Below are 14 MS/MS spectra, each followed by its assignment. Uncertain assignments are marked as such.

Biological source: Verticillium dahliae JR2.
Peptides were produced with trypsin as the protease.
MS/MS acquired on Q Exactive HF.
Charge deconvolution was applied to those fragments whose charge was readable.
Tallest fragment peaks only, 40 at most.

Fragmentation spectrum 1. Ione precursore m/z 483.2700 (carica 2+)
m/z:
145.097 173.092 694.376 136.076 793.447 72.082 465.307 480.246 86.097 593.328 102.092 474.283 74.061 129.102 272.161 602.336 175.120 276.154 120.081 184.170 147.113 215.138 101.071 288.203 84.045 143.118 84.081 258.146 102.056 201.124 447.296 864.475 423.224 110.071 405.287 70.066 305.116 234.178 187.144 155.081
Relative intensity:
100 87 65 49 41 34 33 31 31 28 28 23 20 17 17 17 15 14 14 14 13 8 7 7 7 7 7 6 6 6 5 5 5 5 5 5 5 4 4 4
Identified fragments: [(147.11, "y1+"), (276.15, "y2+"), (423.22, "y3+"), (480.25, "y4+"), (593.33, "y5+"), (694.38, "y6+"), (793.45, "y7+"), (864.48, "y8+"), (173.09, "b2+"), (272.16, "b3+"), (129.10, "y1-H2O+"), (258.15, "y2-H2O+"), (155.08, "b2-H2O+"), (74.06, "a1+"), (145.10, "a2+"), (187.14, "internal TL-CO"), (201.12, "internal VT"), (215.14, "internal TL"), (72.08, "imm(V)"), (84.05, "imm(E-H2O)"), (84.08, "imm(K-NH3)"), (86.10, "imm(L/I)"), (102.06, "imm(E)"), (120.08, "imm(F)")]
Sequence: TAVTLGFEK
Chance of being right: 0.99
Modifications: none
Mass error: +2.6 ppm
Matched intensity: 71%
Cleavages seen: 8 of 8
Protein: NADH-cytochrome b5 reductase (BJF96_g1650, A0A2J8FCR7)
Neutral mass: 964.525 Da
Residues whose order the peaks leave open: none

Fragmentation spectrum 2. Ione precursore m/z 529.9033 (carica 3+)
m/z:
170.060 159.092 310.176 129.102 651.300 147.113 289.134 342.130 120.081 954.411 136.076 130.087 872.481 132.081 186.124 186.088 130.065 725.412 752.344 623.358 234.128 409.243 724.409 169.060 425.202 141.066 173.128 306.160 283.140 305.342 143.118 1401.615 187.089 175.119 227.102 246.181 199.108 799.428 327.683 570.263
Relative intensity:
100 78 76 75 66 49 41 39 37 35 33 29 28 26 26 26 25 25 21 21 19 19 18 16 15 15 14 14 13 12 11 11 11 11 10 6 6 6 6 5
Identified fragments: [(147.11, "y1+"), (310.18, "y2+"), (425.20, "y3+"), (651.30, "y5+"), (752.34, "y6+"), (954.41, "y8+"), (570.26, "y10++"), (1401.62, "y12+"), (129.10, "y1-H2O+"), (130.09, "y1-NH3+"), (306.16, "a2+"), (186.12, "internal GK"), (199.11, "internal TP"), (227.10, "internal PE"), (342.13, "internal PED"), (120.08, "imm(F)"), (136.08, "imm(Y)"), (159.09, "imm(W)")]
Sequence: WFDGKSDTPEDYK
Chance of being right: 0.99
Modifications: none
Mass error: -0.5 ppm
Matched intensity: 57%
Cleavages seen: 8 of 12
Neutral mass: 1586.688 Da
Residues whose order the peaks leave open: F2-D3, G4-K5, S6-D7, P9-E10

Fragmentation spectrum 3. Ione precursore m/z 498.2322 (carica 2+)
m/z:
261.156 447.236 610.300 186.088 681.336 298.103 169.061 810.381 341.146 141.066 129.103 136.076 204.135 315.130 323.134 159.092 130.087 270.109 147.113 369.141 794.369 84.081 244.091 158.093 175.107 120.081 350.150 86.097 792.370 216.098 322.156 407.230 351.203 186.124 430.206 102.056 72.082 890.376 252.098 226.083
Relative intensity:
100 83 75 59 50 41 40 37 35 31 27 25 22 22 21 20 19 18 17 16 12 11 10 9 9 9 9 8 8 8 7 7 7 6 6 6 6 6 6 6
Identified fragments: [(147.11, "y1+"), (204.14, "y2+"), (261.16, "y3+"), (447.24, "y4+"), (610.30, "y5+"), (681.34, "y6+"), (810.38, "y7+"), (186.09, "b2+"), (315.13, "b3+"), (129.10, "y1-H2O+"), (130.09, "y1-NH3+"), (186.12, "y2-H2O+"), (430.21, "y4-NH3+"), (792.37, "y7-H2O+"), (169.06, "b2-NH3+"), (298.10, "b3-NH3+"), (369.14, "b4-NH3+"), (158.09, "a2+"), (216.10, "internal NE-CO"), (226.08, "internal NE-H2O"), (244.09, "internal NE"), (322.16, "internal YW-CO"), (350.15, "internal YW"), (84.08, "imm(K-NH3)"), (102.06, "imm(E)"), (136.08, "imm(Y)"), (159.09, "imm(W)")]
Sequence: ANEAYWGGK
Chance of being right: 0.99
Modifications: none
Mass error: -1.0 ppm
Matched intensity: 81%
Cleavages seen: 7 of 8
Protein: 5-methyltetrahydropteroyltriglutamate--homocysteine S-methyltransferase (BJF96_g7492, A0A2J8FR33)
Neutral mass: 994.450 Da
Residues whose order the peaks leave open: A1-N2

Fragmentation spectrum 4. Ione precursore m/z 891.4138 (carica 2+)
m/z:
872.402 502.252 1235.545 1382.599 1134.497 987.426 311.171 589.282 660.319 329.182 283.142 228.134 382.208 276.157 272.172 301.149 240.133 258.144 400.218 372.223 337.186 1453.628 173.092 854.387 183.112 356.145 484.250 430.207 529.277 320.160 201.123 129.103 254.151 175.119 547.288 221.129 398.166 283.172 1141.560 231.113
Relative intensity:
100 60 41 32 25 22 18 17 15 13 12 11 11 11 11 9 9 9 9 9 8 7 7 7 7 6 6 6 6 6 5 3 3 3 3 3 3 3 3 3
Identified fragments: [(276.16, "y2+"), (502.25, "y4+"), (589.28, "y5+"), (660.32, "y6+"), (872.40, "y8+"), (987.43, "y9+"), (1134.50, "y10+"), (1235.55, "y11+"), (1382.60, "y12+"), (228.13, "b3+"), (329.18, "b4+"), (400.22, "b5+"), (547.29, "b6+"), (129.10, "y1-H2O+"), (258.14, "y2-H2O+"), (854.39, "y8-H2O+"), (311.17, "b4-H2O+"), (382.21, "b5-H2O+"), (529.28, "b6-H2O+"), (372.22, "a5+"), (173.09, "internal TA"), (183.11, "internal VT-H2O"), (201.12, "internal VT"), (320.16, "internal TAF"), (356.15, "internal PEE")]
Sequence: AGVTAFTFDPDASPEEK
Chance of being right: 0.99
Modifications: none
Mass error: -1.4 ppm
Matched intensity: 84%
Cleavages seen: 11 of 16
Neutral mass: 1780.813 Da
Residues whose order the peaks leave open: A1-V3, P10-D11, P14-E15, E16-K17

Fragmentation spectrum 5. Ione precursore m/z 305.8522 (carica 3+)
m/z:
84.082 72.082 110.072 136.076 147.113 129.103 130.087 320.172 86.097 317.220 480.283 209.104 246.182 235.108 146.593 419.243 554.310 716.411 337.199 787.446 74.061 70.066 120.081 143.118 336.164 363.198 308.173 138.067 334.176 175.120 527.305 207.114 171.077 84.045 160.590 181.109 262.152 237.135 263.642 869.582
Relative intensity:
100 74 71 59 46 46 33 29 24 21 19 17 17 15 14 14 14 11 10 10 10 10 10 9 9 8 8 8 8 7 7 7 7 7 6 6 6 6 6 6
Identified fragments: [(147.11, "y1+"), (74.06, "y1++"), (246.18, "y2+"), (317.22, "y3+"), (480.28, "y4+"), (716.41, "y6+"), (787.45, "y7+"), (337.20, "b3+"), (129.10, "y1-H2O+"), (130.09, "y1-NH3+"), (320.17, "b3-NH3+"), (160.59, "b3-NH3++"), (419.24, "b4-NH3+"), (181.11, "internal AH-CO"), (207.11, "internal YA-CO"), (209.10, "internal AH"), (235.11, "internal YA"), (237.14, "internal HV"), (308.17, "internal AHV"), (334.18, "internal VYA"), (72.08, "imm(V)"), (84.08, "imm(K-NH3)"), (110.07, "imm(H)"), (136.08, "imm(Y)")]
Sequence: KAHVYAVK
Chance of being right: 0.99
Modifications: none
Mass error: +1.1 ppm
Matched intensity: 81%
Cleavages seen: 7 of 7
Protein: Cerevisin (BJF96_g5295, L7W2D0)
Neutral mass: 914.535 Da
Residues whose order the peaks leave open: none

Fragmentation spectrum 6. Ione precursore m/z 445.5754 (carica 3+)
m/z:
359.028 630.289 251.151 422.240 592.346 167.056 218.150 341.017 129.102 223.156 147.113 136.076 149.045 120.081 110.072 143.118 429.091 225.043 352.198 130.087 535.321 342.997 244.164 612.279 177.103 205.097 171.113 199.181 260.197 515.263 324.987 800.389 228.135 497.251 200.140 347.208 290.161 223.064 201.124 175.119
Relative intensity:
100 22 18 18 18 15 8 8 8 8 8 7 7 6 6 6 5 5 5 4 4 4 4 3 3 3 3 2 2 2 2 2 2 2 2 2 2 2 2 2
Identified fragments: [(147.11, "y1+"), (218.15, "y2+"), (422.24, "y4+"), (535.32, "y5+"), (592.35, "y6+"), (251.15, "b2+"), (352.20, "b3+"), (515.26, "b4+"), (630.29, "b5+"), (800.39, "b7+"), (129.10, "y1-H2O+"), (130.09, "y1-NH3+"), (200.14, "y2-H2O+"), (201.12, "y2-NH3+"), (347.21, "y3-H2O+"), (497.25, "b4-H2O+"), (612.28, "b5-H2O+"), (223.16, "a2+"), (143.12, "internal LG-CO"), (171.11, "internal LG"), (177.10, "internal GF-CO"), (205.10, "internal GF"), (228.14, "internal GLG"), (110.07, "imm(H)"), (120.08, "imm(F)"), (136.08, "imm(Y)")]
Sequence: HLTYDLGLGFAK
Chance of being right: 0.99
Modifications: none
Mass error: +1.0 ppm
Matched intensity: 52%
Cleavages seen: 9 of 11
Protein: Succinate dehydrogenase cytochrome B subunit (BJF96_g6109, A0A2J8FHN9)
Neutral mass: 1333.704 Da
Residues whose order the peaks leave open: H1-L2, G9-F10

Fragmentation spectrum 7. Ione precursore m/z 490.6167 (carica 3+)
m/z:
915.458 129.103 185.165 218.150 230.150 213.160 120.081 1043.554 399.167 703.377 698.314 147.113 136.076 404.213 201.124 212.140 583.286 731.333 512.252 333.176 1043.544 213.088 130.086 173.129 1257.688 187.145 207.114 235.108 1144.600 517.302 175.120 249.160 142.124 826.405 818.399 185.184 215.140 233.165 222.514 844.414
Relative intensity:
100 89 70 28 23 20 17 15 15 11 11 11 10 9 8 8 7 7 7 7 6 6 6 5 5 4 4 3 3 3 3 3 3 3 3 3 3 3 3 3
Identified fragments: [(147.11, "y1+"), (218.15, "y2+"), (333.18, "y3+"), (404.21, "y4+"), (517.30, "y5+"), (703.38, "y6+"), (818.40, "y7+"), (915.46, "y8+"), (1043.55, "y9+"), (1144.60, "y10+"), (1257.69, "y11+"), (213.16, "b2+"), (129.10, "y1-H2O+"), (130.09, "y1-NH3+"), (201.12, "y2-NH3+"), (185.17, "a2+"), (187.15, "internal LT-CO"), (212.14, "internal TK-H2O"), (213.09, "internal PD"), (215.14, "internal LT"), (230.15, "internal TK"), (399.17, "internal PDW"), (512.25, "internal PDWL"), (583.29, "internal PDWLA"), (698.31, "internal PDWLAD")]
Sequence: IVLTKPDWLADAK
Chance of being right: 0.99
Modifications: none
Mass error: -0.5 ppm
Matched intensity: 86%
Cleavages seen: 11 of 12
Neutral mass: 1468.828 Da
Residues whose order the peaks leave open: I1-V2

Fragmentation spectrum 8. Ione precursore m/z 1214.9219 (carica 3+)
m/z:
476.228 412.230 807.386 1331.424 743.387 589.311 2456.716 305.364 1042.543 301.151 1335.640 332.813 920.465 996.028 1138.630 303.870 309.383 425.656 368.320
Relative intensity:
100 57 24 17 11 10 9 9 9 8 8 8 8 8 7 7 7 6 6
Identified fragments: [(476.23, "y4+"), (589.31, "y5+"), (807.39, "y7+"), (920.47, "y8+"), (301.15, "b3+"), (412.23, "y4-CH4SO+"), (743.39, "y7-CH4SO+"), (1042.54, "y9-CH4SO+")]
Sequence: VNSISPGYIDTGLSDFVGQETQDLWLSMIPM[+15.9949]GR
Chance of being right: 0.60
Other candidates: something else [0.40]
Neutral mass: 3641.744 Da

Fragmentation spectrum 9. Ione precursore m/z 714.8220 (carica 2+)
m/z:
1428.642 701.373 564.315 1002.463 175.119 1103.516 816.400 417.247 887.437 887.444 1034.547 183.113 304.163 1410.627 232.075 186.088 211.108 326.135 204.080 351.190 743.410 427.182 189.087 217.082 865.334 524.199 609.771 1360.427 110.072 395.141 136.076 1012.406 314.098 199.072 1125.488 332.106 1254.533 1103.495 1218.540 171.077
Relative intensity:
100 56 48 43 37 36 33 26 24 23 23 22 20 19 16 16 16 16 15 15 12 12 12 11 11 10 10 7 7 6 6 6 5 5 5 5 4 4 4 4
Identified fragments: [(175.12, "y1+"), (304.16, "y2+"), (417.25, "y3+"), (564.32, "y4+"), (701.37, "y5+"), (816.40, "y6+"), (887.44, "y7+"), (1002.46, "y8+"), (1103.52, "y9+"), (1218.54, "y10+"), (609.77, "y10++"), (211.11, "b2+"), (326.14, "b3+"), (427.18, "b4+"), (865.33, "b8+"), (1012.41, "b9+"), (1125.49, "b10+"), (1254.53, "b11+"), (524.20, "b5-H2O+"), (183.11, "a2+"), (1428.64, "p+"), (189.09, "internal DT-CO"), (199.07, "internal DT-H2O"), (217.08, "internal DT"), (314.10, "internal DTD-H2O"), (332.11, "internal DTD"), (110.07, "imm(H)")]
Sequence: [-17.0265]-QVDTDADHFIER
Chance of being right: 0.99
Modifications: cyclisation to pyroglutamate on the N-terminus
Mass error: -1.6 ppm
Matched intensity: 78%
Cleavages seen: 10 of 11
Protein: Peptidase M20 dimerisation domain-containing protein (BJF96_g7025, A0A2J8DQE1)
Neutral mass: 1427.629 Da
Residues whose order the peaks leave open: Q1-V2

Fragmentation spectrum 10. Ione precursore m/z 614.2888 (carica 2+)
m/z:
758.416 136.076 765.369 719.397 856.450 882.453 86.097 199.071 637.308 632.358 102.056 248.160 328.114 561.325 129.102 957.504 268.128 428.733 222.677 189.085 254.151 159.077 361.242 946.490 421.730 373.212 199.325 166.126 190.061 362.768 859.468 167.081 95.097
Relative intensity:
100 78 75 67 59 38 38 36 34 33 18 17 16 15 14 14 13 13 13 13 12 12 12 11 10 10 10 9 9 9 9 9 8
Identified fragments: [(248.16, "y2+"), (361.24, "y3+"), (561.33, "y5+"), (632.36, "y6+"), (719.40, "y7+"), (882.45, "y8+"), (129.10, "y1-H2O+"), (199.07, "b2-H2O+"), (328.11, "b3-H2O+"), (102.06, "a1+"), (189.09, "a2+"), (159.08, "internal SA"), (86.10, "imm(L/I)"), (136.08, "imm(Y)")]
Sequence: ESEYSAAELTK
Chance of being right: 0.99
Modifications: none
Mass error: -2.9 ppm
Matched intensity: 49%
Cleavages seen: 6 of 10
Neutral mass: 1226.563 Da
Residues whose order the peaks leave open: E1-E3, A7-E8, T10-K11

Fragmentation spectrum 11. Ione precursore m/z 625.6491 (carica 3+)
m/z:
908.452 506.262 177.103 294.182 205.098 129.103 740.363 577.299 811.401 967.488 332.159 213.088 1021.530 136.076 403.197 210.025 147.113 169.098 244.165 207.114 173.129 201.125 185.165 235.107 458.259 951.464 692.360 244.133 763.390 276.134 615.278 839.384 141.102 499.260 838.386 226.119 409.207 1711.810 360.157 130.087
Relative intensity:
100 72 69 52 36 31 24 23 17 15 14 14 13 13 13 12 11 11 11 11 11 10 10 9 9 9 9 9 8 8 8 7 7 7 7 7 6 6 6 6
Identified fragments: [(147.11, "y1+"), (294.18, "y2+"), (409.21, "y3+"), (506.26, "y4+"), (577.30, "y5+"), (740.36, "y6+"), (811.40, "y7+"), (908.45, "y8+"), (1021.53, "y9+"), (205.10, "b2+"), (276.13, "b3+"), (967.49, "b9+"), (129.10, "y1-H2O+"), (130.09, "y1-NH3+"), (1711.81, "b16-NH3+"), (177.10, "a2+"), (141.10, "internal PA-CO"), (169.10, "internal PA"), (207.11, "internal SF-CO"), (213.09, "internal PD"), (235.11, "internal SF"), (332.16, "internal PAY"), (360.16, "internal PDF"), (403.20, "internal PAYA"), (458.26, "internal TDKL"), (615.28, "internal PAYAPD"), (136.08, "imm(Y)")]
Sequence: GFASFTDKLPAYAPDFK
Chance of being right: 0.99
Modifications: none
Mass error: +0.2 ppm
Matched intensity: 84%
Cleavages seen: 11 of 16
Protein: Short chain dehydrogenase (BJF96_g1729, A0A2J8F3Z6)
Neutral mass: 1873.925 Da
Residues whose order the peaks leave open: G1-F2, S4-K8

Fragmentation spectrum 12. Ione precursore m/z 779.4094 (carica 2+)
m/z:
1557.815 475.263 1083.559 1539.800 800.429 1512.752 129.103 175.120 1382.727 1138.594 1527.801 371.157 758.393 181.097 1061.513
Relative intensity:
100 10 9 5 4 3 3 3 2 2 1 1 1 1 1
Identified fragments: [(175.12, "y1+"), (475.26, "y4+"), (800.43, "y7+"), (758.39, "b8+"), (1083.56, "b11+"), (1138.59, "y11-NH3+"), (1382.73, "y13-NH3+"), (1557.82, "p+")]
Sequence: ASPFGAARPIDTAQR
Chance of being right: 0.60
Other candidates: something else [0.40]
Neutral mass: 1556.804 Da

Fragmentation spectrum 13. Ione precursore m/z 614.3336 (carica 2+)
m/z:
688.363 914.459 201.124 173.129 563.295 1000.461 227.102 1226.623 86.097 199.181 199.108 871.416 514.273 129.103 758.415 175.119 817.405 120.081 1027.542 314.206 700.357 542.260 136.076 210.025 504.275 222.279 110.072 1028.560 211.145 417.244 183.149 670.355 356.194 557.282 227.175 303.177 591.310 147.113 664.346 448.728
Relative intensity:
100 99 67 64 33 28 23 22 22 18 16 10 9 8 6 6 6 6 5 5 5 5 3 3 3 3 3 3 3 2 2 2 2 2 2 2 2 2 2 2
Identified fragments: [(147.11, "y1+"), (417.24, "y4+"), (504.28, "y5+"), (591.31, "y6+"), (688.36, "y7+"), (817.41, "y8+"), (914.46, "y9+"), (1027.54, "y10+"), (514.27, "y10++"), (201.12, "b2+"), (314.21, "b3+"), (129.10, "y1-H2O+"), (670.36, "y7-H2O+"), (448.73, "y9-H2O++"), (173.13, "a2+"), (183.15, "internal LP-CO"), (199.11, "internal PE-CO"), (211.15, "internal LP"), (227.10, "internal PE"), (542.26, "internal PSSGNV"), (86.10, "imm(L/I)")]
Sequence: TVLPEPSSGNVK
Chance of being right: 0.99
Modifications: none
Mass error: +1.6 ppm
Matched intensity: 74%
Cleavages seen: 8 of 11
Protein: NADH-cytochrome b5 reductase (BJF96_g4356, A0A2J8C656)
Neutral mass: 1226.653 Da
Residues whose order the peaks leave open: T1-V2, G9-V11

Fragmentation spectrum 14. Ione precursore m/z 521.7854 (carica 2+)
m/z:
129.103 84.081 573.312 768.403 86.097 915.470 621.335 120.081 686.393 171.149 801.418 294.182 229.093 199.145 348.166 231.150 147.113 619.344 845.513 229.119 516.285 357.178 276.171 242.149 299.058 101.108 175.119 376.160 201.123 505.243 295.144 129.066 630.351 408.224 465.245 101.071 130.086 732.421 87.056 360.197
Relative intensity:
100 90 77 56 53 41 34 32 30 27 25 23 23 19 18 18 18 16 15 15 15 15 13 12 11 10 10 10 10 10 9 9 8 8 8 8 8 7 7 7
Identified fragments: [(175.12, "y1+"), (360.20, "y3+"), (516.29, "y5+"), (573.31, "y6+"), (686.39, "y7+"), (801.42, "y8+"), (129.07, "b2+"), (242.15, "b3+"), (357.18, "b4+"), (101.07, "a2+"), (86.10, "imm(L/I)"), (87.06, "imm(N)")]
Sequence: GALDLGGVANR
Chance of being right: 0.99
Modifications: none
Mass error: -0.4 ppm
Matched intensity: 29%
Cleavages seen: 7 of 10
Neutral mass: 1041.556 Da
Residues whose order the peaks leave open: G1-A2, G7-V8, A9-N10